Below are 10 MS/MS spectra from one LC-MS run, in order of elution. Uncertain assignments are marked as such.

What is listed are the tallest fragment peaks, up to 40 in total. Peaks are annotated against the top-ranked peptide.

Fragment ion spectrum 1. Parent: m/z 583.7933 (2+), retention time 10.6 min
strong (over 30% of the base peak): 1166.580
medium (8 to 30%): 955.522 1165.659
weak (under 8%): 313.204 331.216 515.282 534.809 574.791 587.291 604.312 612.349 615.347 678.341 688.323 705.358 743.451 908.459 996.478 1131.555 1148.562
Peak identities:
331.22 y(2)
574.79 precursor-H2O 2+
587.29 y(5)-NH3
604.31 y(5)
705.36 y(6)
996.48 y(9)
Peptide matches: {"GLGSFTGTDRR": 0.90}

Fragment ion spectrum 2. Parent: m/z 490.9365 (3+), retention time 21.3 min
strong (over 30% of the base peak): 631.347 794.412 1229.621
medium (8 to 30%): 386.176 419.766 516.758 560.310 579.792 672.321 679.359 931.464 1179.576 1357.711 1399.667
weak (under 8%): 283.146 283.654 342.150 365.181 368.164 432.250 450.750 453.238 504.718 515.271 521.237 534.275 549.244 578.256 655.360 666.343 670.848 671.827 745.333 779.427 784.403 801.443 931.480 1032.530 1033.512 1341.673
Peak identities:
450.75 y(7) 2+
453.24 y(11) 3+
515.27 y(8) 2+
579.79 y(9) 2+
655.36 y(5)-NH3
670.85 y(11)-NH3 2+
679.36 y(11) 2+
784.40 y(6)-NH3
801.44 y(6)
1229.62 y(10)
1357.71 y(11)
Peptide matches: {"LKAEEVEMIRPR": 0.95}
Likely interfering peptide: AGYFTHYAGAGTVR, charge 3, m/z 490.90; its peaks: y(4) 432.25, y(6) 560.31, y(7) 631.35, y(8) 794.41, y(9) 931.46, y(11) 1179.58, y(13) 1399.67

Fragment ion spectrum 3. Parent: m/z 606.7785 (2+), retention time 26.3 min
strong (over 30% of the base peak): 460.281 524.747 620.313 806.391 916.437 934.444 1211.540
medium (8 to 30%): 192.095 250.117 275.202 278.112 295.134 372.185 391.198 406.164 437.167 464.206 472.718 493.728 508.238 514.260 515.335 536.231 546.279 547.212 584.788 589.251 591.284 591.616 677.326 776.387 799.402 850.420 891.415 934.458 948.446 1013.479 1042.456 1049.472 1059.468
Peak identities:
437.17 b(4)
508.24 a(5)
536.23 b(5)
546.28 y(5)
677.33 y(6)
776.39 y(7)
891.42 y(8)
948.45 y(9)
1049.47 y(10)
Peptide matches: {"YTGDVMGDLNK": 0.90}

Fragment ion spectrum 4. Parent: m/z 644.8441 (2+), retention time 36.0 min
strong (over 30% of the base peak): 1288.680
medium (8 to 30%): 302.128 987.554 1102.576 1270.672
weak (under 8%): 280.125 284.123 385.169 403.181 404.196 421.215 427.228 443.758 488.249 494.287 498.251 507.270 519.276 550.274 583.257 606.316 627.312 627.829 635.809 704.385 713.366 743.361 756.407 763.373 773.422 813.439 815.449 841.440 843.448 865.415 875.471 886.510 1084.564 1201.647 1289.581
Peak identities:
284.12 b(3)-H2O
302.13 b(3)
385.17 b(4)-H2O
403.18 b(4)
443.76 y(7) 2+
494.29 y(8) 2+
498.25 b(5)-H2O
756.41 y(6)-NH3
763.37 b(7)-H2O
773.42 y(6)
886.51 y(7)
987.55 y(8)
1084.56 y(9)-H2O
1102.58 y(9)
1201.65 y(10)
1288.68 precursor
Peptide matches: {"SVDTIQHFLTK": 0.98}

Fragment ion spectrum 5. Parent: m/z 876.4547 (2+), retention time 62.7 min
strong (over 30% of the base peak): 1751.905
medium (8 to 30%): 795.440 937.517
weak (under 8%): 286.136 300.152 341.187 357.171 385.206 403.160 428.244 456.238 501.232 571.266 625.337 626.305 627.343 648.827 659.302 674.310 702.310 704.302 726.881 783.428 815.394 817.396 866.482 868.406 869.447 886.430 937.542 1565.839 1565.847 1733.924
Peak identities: nothing assigned
Peptide matches: unidentified

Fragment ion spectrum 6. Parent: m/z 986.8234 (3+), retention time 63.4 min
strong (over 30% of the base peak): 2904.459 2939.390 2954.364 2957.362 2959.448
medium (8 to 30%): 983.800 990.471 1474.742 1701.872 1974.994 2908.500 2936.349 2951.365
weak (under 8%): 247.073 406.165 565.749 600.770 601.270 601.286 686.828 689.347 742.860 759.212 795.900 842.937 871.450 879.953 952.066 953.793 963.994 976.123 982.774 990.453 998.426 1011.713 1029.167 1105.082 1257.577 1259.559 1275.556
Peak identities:
600.77 y(11) 2+
601.27 y(11) 2+ iso1
742.86 y(14) 2+
842.94 b(16)-NH3 2+
871.45 b(17)-NH3 2+
879.95 b(17) 2+
963.99 b(19) 2+
1257.58 y(12)
1474.74 b(14)
1701.87 b(16)
Peptide matches: {"AKQQLDAGATYLDVNIGPAENDGPELMK": 0.60}

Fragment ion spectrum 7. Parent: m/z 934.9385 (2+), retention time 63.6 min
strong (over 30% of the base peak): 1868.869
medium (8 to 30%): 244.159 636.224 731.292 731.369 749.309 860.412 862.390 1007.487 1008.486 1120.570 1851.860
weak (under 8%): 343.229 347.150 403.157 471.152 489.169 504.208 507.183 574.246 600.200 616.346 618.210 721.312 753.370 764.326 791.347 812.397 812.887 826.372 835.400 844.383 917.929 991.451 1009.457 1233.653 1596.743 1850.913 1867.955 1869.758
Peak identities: nothing assigned
Peptide matches: no reliable match

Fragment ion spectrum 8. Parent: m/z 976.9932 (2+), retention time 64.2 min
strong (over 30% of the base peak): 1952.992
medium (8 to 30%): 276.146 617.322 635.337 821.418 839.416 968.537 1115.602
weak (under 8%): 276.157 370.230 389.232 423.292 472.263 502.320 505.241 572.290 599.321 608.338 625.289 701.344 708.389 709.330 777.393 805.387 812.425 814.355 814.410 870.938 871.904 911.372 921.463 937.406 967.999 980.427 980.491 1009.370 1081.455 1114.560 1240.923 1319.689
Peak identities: nothing assigned
Peptide matches: no peptide assigned

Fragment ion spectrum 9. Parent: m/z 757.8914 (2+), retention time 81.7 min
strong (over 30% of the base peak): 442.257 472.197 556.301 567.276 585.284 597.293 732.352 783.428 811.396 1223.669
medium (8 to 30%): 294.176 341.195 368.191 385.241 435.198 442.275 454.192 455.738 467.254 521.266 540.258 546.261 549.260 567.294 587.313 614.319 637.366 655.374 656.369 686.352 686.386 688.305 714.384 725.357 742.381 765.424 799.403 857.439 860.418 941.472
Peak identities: nothing assigned
Peptide matches: no peptide assigned

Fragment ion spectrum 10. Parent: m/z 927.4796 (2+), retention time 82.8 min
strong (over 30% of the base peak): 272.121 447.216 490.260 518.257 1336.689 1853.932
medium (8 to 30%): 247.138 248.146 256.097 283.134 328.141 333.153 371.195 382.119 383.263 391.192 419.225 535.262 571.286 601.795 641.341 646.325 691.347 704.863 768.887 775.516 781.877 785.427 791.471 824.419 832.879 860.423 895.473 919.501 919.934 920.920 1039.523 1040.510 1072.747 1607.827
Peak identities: nothing assigned
Peptide matches: unknown

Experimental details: The protein sample was treated with trypsin for digestion.